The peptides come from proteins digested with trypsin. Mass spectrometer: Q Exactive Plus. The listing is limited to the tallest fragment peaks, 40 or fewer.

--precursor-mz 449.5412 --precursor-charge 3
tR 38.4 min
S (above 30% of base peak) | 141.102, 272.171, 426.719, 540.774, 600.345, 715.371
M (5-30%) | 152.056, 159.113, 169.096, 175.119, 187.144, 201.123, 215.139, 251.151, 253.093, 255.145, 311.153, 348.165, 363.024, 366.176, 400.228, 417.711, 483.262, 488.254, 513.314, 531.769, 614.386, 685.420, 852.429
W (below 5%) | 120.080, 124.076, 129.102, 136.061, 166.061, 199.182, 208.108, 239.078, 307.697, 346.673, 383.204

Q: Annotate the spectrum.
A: y7^2+ at 426.72, y6 at 715.37, y9^2+ at 540.77, y5 at 600.35, y2 at 272.17, y7 at 852.43, internal HD at 253.09, y3 at 400.23, internal DIH at 366.18, y8^2+ at 483.26, y1 at 175.12, b2-H3PO4 at 169.10, internal SI at 201.12, y4 at 513.31, y7-H2O^2+ at 417.71, y9-H2O^2+ at 531.77, internal IH at 251.15, y2-NH3 at 255.15, y3-NH3 at 383.20, a2 at 239.08

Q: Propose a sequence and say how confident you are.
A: S(ph)VDIHDSIQPR - firm

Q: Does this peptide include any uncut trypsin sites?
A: No.

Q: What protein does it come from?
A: Brefeldin A-inhibited guanine nucleotide-exchange protein 1 (ARFGEF1, Q9Y6D6), residues 1569 to 1579.

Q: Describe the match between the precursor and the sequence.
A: The m/z should be 449.5415 in theory, so the error is -0.7 ppm.